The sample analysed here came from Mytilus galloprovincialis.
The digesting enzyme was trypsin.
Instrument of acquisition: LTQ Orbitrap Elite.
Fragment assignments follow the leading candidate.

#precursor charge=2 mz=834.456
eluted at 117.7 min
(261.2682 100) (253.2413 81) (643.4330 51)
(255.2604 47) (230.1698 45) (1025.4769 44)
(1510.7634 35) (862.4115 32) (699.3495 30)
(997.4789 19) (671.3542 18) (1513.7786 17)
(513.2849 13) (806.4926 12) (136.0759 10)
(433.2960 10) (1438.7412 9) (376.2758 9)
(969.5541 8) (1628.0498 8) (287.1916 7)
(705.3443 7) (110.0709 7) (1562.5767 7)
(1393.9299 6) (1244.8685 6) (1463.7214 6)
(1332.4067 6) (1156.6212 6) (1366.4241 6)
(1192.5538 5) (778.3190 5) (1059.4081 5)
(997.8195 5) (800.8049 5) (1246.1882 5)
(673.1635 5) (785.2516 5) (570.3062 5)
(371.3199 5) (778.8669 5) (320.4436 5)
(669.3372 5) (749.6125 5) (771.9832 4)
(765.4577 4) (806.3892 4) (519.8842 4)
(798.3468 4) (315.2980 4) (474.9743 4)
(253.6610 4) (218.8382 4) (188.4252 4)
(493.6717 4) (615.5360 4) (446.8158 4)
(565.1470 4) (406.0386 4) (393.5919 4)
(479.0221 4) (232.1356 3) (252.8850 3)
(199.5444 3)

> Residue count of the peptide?
11 amino acid residues.

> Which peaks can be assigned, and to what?
376.2758 → y1
433.2960 → y2
643.4330 → y4
806.4926 → y5
969.5541 → y6
287.1916 → b1
513.2849 → b3
570.3062 → b4
699.3495 → b5
862.4115 → b6
1025.4769 → b7
671.3542 → a5
997.4789 → a7
136.0759 → immonium Y
230.1698 → cleaved tag

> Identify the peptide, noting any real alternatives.
  (tmt)-GPEGEYYPLGK(tmt), probability 0.99

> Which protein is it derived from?
Zonadhesin (MGAL_10B036615, A0A8B6D481), residues 1562 to 1572.

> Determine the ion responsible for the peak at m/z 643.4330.
The signal at m/z 643.4330 is annotated y4: the last 4 residues (PLGK), charge 1+.

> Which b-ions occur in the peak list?
b1, b3, b4, b5, b6 and b7.

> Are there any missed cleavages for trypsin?
No missed sites.